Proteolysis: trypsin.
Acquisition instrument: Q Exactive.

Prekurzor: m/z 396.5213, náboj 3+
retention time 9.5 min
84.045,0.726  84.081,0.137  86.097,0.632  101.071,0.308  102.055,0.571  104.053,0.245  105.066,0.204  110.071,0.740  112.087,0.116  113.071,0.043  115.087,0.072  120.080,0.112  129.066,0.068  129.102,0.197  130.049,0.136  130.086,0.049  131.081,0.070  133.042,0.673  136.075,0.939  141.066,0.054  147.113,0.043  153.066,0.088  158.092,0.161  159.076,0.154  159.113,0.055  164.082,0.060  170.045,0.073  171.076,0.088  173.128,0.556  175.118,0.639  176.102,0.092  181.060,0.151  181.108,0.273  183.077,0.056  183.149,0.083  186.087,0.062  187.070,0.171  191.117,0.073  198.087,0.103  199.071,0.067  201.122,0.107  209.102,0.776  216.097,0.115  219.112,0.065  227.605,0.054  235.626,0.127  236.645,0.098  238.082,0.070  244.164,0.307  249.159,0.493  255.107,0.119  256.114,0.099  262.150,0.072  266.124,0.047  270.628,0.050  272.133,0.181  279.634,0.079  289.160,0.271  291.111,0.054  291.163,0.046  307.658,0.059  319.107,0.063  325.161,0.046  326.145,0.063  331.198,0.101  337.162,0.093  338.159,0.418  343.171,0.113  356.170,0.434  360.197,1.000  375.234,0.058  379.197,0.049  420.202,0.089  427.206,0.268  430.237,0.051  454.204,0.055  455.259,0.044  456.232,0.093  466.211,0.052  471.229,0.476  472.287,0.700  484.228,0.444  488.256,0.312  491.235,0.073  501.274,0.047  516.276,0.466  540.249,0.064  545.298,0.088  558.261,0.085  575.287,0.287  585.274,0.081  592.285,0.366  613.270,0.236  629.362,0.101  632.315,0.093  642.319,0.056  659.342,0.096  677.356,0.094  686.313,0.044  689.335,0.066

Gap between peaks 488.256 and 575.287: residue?
The observed gap, 87.031, agrees with the residue mass of serine (S), 87.032.

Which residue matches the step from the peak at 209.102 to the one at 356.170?
A gap of 147.068 fits phenylalanine (F), residue mass 147.068.

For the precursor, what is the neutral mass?
That works out to 1186.542 Da: (m/z − 1.00728) × 3.

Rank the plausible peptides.
HAFAGESQANR
Probability correct: 99%

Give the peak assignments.
84.045: imm(E-H2O)
101.071: imm(Q)
102.055: imm(E)
110.071: imm(H)
112.087: imm(R-NH3)
120.080: imm(F)
158.092: y_1-NH3
175.118: y_1
181.108: a_2
209.102: b_2
272.133: y_2-NH3
279.634: y_5-NH3^2
289.160: y_2
338.159: b_3-H2O
343.171: y_3-NH3
356.170: b_3
360.197: y_3
427.206: b_4
456.232: a_5
471.229: y_4-NH3
484.228: b_5
488.256: y_4
558.261: y_5-NH3
575.287: y_5
585.274: a_6
613.270: b_6
686.313: y_6-H2O

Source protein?
Rubrerythrin (rbr, A0A0K2GJA4), residues 16 to 26.

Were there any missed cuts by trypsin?
The peptide contains none.